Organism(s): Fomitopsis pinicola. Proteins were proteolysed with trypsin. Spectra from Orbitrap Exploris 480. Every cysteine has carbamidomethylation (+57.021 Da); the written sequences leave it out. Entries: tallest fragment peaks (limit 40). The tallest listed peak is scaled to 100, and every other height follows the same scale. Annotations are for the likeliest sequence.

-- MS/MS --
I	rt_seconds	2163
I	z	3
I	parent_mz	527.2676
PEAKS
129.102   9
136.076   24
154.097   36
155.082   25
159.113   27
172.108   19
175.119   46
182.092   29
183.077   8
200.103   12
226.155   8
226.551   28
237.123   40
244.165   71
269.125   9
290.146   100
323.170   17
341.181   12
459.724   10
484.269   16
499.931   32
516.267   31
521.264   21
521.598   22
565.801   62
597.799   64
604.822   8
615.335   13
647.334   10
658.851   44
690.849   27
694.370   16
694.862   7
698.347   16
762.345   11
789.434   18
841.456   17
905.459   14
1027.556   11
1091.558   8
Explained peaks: 290.146 y2, 597.799 y9++, 565.801 y9-CH4SO++, 175.119 y1, 658.851 y11-CH4SO++, 516.267 y8++, 182.092 b2-H2O, 690.849 y11++, 136.076 immonium Y, 521.598 prec-NH3+++, 521.264 prec-H2O+++, 172.108 a2, 484.269 y8-CH4SO++, 698.347 y6-CH4SO, 615.335 y10-CH4SO++, 200.103 b2, 762.345 y6, 459.724 y7++, 647.334 y10++, 269.125 b3-H2O, 183.077 b2-NH3
Candidate: QASVYLRPM(+15.99)IDDR
Probability correct: 99%
Calculated mass: 1578.7824 Da; Error: -0.9 ppm; Intensity explained: 59%; Backbone bonds with an ion: 8 of 12; Neutral mass: 1578.781 Da